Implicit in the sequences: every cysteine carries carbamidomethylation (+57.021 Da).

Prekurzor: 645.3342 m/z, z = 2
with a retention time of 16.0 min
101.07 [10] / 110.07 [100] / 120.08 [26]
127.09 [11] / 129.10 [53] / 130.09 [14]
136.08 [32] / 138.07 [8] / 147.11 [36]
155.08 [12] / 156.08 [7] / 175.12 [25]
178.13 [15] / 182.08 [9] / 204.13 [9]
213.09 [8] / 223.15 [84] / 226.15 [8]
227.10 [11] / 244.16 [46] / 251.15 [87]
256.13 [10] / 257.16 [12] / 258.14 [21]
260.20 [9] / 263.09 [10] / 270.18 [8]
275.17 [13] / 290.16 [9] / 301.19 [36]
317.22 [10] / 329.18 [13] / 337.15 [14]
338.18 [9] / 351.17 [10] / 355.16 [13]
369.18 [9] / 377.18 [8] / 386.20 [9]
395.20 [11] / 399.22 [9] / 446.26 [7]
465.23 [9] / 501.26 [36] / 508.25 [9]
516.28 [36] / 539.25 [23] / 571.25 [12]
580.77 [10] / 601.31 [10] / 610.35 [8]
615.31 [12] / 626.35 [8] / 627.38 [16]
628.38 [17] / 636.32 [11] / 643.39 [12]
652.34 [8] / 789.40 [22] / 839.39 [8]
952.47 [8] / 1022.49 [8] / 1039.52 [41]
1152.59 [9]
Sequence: HLSLSHNPEQK 0.99
Intensity explained: 55%
Bond coverage: 8 of 10
Protein's organism: Homo sapiens
Neutral mass: 1288.654 Da
Order taken from the database: S5-H6, P8-E9
Assigned peaks: 101.07 imm. Q, 110.07 imm. H, 129.10 y1-H2O, 130.09 y1-NH3, 147.11 y1, 223.15 a2, 227.10 PE internal, 251.15 b2, 257.16 y2-H2O, 258.14 y2-NH3, 275.17 y2, 337.15 PEQ-H2O internal, 338.18 b3, 355.16 PEQ internal, 386.20 y3-H2O, 395.20 b7²⁺, 501.26 y4, 508.25 b9²⁺, 615.31 y5, 636.32 precursor-H2O²⁺, 789.40 b7, 839.39 y7, 952.47 y8, 1022.49 y9-NH3, 1039.52 y9, 1152.59 y10

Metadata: Biological source: Homo sapiens. The sample: run type: fraction series; strain: MHCC97H; material: cells; health: hepatocellular carcinoma; method: Q Exactive, data-dependent LC-MS/MS. Method used for fragmentation: HCD.